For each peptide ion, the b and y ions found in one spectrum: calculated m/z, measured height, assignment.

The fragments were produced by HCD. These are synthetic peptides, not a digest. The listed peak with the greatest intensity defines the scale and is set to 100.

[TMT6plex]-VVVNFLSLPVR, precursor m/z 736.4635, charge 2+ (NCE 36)
1143.6885 / 20 (y10)
1101.6869 / 4 (b8)
1044.6200 / 15 (y9)
988.6029 / 12 (b7)
945.5516 / 12 (y8)
901.5709 / 7 (b6)
831.5087 / 5 (y7)
788.4868 / 14 (b5)
684.4403 / 6 (y6)
641.4184 / 19 (b4)
572.3478 / 1 (y10++)
571.3562 / 8 (y5)
527.3754 / 20 (b3)
484.3242 / 6 (y4)
428.3070 / 54 (b2)
371.2401 / 27 (y3)
329.2386 / 100 (b1)
274.1874 / 2 (y2)
175.1190 / 50 (y1)

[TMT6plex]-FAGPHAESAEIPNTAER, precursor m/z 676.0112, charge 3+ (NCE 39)
1287.6176 / 13 (y12)
1226.6003 / 4 (b10)
1216.5804 / 14 (y11)
1097.5577 / 1 (b9)
1087.5378 / 22 (y10)
1026.5206 / 1 (b8)
1000.5058 / 12 (y9)
939.4886 / 1 (b7)
929.4687 / 13 (y8)
810.4460 / 3 (b6)
800.4261 / 18 (y7)
739.4089 / 10 (b5)
687.3420 / 73 (y6)
613.8038 / 24 (b10++)
602.3500 / 22 (b4)
590.2892 / 7 (y5)
549.2825 / 10 (b9++)
513.7639 / 24 (b8++)
505.2972 / 98 (b3)
476.2463 / 4 (y4)
470.2479 / 37 (b7++)
448.2757 / 7 (b2)
405.7266 / 31 (b6++)
377.2386 / 4 (b1)
375.1987 / 3 (y3)
370.2081 / 100 (b5++)
344.1747 / 4 (y6++)
304.1616 / 5 (y2)
175.1190 / 20 (y1)

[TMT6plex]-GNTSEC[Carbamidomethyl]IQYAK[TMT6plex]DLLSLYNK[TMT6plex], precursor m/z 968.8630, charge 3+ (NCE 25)
1265.1566 / 24 (b18++)
1208.1351 / 27 (b17++)
1202.1533 / 9 (y16++)
1194.6931 / 11 (y8)
1126.6035 / 31 (b16++)
1119.5302 / 7 (b8)
1094.1161 / 18 (y14++)
1079.6663 / 33 (y7)
1070.0614 / 24 (b15++)
1026.5454 / 67 (b14++)
991.4716 / 7 (b7)
957.5587 / 13 (y12++)
913.4614 / 100 (b12++)
893.5294 / 13 (y11++)
855.9479 / 31 (b11++)
853.4981 / 40 (y5)
811.9977 / 9 (y10++)
776.4792 / 7 (y9++)
766.4661 / 16 (y4)
718.3569 / 11 (b5)
653.3820 / 36 (y3)
490.3187 / 18 (y2)
401.2346 / 4 (b2)
376.2757 / 13 (y1)

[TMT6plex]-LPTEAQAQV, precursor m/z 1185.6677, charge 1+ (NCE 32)
1068.5887 / 22 (b8)
940.5301 / 36 (b7)
869.4930 / 58 (b6)
843.4207 / 28 (y8)
741.4344 / 38 (b5)
670.3973 / 52 (b4)
541.3547 / 14 (b3)
516.2776 / 1 (y5)
445.2405 / 3 (y4)
440.3070 / 5 (b2)
343.2543 / 100 (b1)
317.1819 / 2 (y3)
246.1448 / 4 (y2)

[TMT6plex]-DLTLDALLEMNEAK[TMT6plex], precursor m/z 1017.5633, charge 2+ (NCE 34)
1689.9294 / 5 (y13)
1587.8137 / 7 (b12)
1576.8453 / 10 (y12)
1475.7977 / 10 (y11)
1458.7711 / 6 (b11)
1362.7136 / 20 (y10)
1344.7283 / 7 (b10)
1247.6866 / 43 (y9)
1213.6877 / 24 (b9)
1176.6495 / 17 (y8)
1084.6451 / 24 (b8)
1063.5656 / 32 (y7)
971.5611 / 54 (b7)
950.4814 / 34 (y6)
858.4770 / 54 (b6)
821.4388 / 32 (y5)
787.4399 / 100 (b5)
690.3984 / 24 (y4)
672.4130 / 21 (b4)
576.3555 / 13 (y3)
559.3289 / 40 (b3)
458.2812 / 25 (b2)
447.3128 / 40 (y2)
376.2757 / 42 (y1)
345.1971 / 51 (b1)

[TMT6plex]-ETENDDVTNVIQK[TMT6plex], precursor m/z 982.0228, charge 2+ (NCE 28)
1604.8329 / 18 (y12)
1587.7700 / 18 (b12)
1459.7114 / 34 (b11)
1374.7427 / 19 (y10)
1346.6273 / 42 (b10)
1260.6997 / 17 (y9)
1247.5590 / 24 (b9)
1145.6727 / 65 (y8)
1133.5160 / 17 (b8)
1032.4683 / 36 (b7)
1030.6458 / 76 (y7)
933.3999 / 100 (b6)
931.5774 / 42 (y6)
830.5297 / 12 (y5)
818.3729 / 87 (b5)
716.4868 / 19 (y4)
703.3460 / 22 (b4)
617.4184 / 68 (y3)
589.3031 / 44 (b3)
504.3343 / 85 (y2)
460.2605 / 22 (b2)
376.2757 / 78 (y1)
359.2128 / 46 (b1)

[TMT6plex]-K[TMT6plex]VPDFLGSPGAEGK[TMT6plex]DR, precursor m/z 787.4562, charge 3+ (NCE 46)
1674.8649 / 1 (y14)
1462.7852 / 4 (y12)
1315.7168 / 2 (y11)
1202.6327 / 7 (y10)
1145.6112 / 2 (y9)
1058.5792 / 10 (y8)
1045.6447 / 2 (b5)
961.5264 / 4 (y7)
898.5762 / 14 (b4)
887.4703 / 2 (y15++)
833.4678 / 3 (y5)
704.4252 / 12 (y4)
686.4965 / 11 (b2)
651.8947 / 1 (b8++)
608.3787 / 5 (b7++)
587.4281 / 48 (b1)
579.8680 / 3 (b6++)
573.3093 / 2 (y9++)
529.7932 / 6 (y8++)
523.3259 / 11 (b5++)
449.7917 / 100 (b4++)
392.2783 / 1 (b3++)
352.7163 / 4 (y4++)
343.7519 / 13 (b2++)
294.2177 / 18 (b1++)
290.1459 / 3 (y2)
175.1190 / 40 (y1)

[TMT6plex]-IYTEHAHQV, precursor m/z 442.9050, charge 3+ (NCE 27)
944.5039 / 30 (b6)
873.4668 / 10 (b5)
821.3900 / 1 (y7)
736.4079 / 38 (b4)
720.3423 / 3 (y6)
607.3653 / 24 (b3)
605.3143 / 34 (b8++)
591.2997 / 19 (y5)
541.2850 / 100 (b7++)
506.3176 / 26 (b2)
492.7303 / 2 (y8++)
472.7556 / 28 (b6++)
454.2408 / 17 (y4)
383.2037 / 10 (y3)
360.6748 / 3 (y6++)
343.2543 / 16 (b1)
296.1535 / 21 (y5++)
246.1448 / 13 (y2)
118.0863 / 9 (y1)